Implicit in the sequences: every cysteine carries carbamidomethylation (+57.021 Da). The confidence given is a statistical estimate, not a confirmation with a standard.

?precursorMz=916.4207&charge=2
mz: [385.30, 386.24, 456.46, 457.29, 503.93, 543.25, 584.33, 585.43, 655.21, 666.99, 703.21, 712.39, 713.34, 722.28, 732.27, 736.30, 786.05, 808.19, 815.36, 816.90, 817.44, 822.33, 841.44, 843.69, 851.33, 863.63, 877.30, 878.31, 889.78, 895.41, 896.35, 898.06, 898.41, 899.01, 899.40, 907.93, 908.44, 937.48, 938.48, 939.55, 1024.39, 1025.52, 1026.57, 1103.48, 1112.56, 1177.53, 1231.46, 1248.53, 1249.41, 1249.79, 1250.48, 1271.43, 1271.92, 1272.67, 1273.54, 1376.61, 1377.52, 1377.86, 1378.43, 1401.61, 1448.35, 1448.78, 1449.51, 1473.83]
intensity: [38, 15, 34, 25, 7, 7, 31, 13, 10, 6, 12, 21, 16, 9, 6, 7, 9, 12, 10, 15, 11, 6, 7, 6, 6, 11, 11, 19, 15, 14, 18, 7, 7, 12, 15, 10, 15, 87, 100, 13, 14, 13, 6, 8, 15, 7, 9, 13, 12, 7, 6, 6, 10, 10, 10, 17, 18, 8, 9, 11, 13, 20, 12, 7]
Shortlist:
1. LSCAECSSPQGAQAPIR: 0.99
PTMs: only the fixed ones
Chemical formula: C73H122N24O27S2
Cleavages seen: 8 of 16
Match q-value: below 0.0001
Protein's organism: Prymnesium parvum
Observed mass: 1830.827 Da
Order not shown by the fragments: L1-C3, A4-S7, P9-Q10, P15-R17
Marked peaks: 385.30 [y3], 456.46 [y4], 503.93 [y10-H2O²⁺], 543.25 [b5-H2O], 584.33 [y5], 585.43 [y5 13C], 703.21 [b6-H2O], 712.39 [y7], 736.30 [y14²⁺], 808.19 [b7], 877.30 [b8-H2O], 895.41 [b8], 937.48 [y9], 1103.48 [b10-NH3], 1177.53 [b11], 1231.46 [b12-NH3], 1248.53 [b12], 1249.41 [b12 13C], 1376.61 [b13], 1377.52 [b13 13C]

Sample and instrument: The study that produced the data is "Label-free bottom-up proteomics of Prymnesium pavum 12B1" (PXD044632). Species of origin: Prymnesium parvum. Sample details: strain: 12B1; material: lyophilized cell pellet; extract: tryptic peptides (urea/SDS lysate). Digestion enzyme: trypsin. Spectra were acquired by CID fragmentation; the instrument was Orbitrap Fusion. Fragment m/z values are accurate only to about 0.5.